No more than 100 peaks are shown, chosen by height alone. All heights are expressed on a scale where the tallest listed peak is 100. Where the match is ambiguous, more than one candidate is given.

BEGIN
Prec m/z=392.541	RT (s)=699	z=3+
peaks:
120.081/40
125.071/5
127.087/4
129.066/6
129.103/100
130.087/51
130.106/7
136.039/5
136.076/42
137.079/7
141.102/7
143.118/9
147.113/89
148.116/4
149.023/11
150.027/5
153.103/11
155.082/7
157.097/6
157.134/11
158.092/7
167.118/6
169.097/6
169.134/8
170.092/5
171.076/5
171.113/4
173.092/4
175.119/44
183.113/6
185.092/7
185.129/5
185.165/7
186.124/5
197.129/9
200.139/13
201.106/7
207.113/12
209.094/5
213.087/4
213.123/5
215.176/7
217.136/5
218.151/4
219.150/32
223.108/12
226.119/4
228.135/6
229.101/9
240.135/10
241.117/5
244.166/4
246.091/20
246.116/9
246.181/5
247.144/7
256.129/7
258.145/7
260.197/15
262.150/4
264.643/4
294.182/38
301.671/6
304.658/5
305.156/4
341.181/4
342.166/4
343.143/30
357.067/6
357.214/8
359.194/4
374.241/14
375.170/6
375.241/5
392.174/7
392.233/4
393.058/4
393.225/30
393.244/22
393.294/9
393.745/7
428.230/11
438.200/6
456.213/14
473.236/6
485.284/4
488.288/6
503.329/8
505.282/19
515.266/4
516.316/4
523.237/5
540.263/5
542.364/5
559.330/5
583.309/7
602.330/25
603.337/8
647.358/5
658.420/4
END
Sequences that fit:
- KETNTPMNIK [99%]
PTMs: none; Chemical formula: C49H86N14O17S; Calculated mass: 1174.6016 Da; Explained intensity: 38%; Cleavages seen: 8 of 9; Precursor neutral mass: 1174.601 Da
Identified fragments: 129.103: y1-H2O; 130.087: y1-NH3; 130.106: y1-H2O iso1; 147.113: y1; 148.116: y1 iso1; 240.135: b2-H2O; 241.117: b2-NH3; 258.145: b2; 260.197: y2; 301.671: y5++; 341.181: b3-H2O; 342.166: b3-NH3; 343.143: PMN internal; 357.214: y3-NH3; 359.194: b3; 374.241: y3; 375.241: y3 iso1; 456.213: b4-NH3; 473.236: b4; 505.282: y4; 602.330: y5; 603.337: y5 iso1

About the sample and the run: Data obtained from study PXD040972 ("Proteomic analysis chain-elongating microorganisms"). Recorded for this sample: organism: Clostridium kluyveri-dominated enrichment culture; material: cell pellet; medium: mineral medium. The protease here was trypsin. Fragmentation: HCD; instrument: Q Exactive.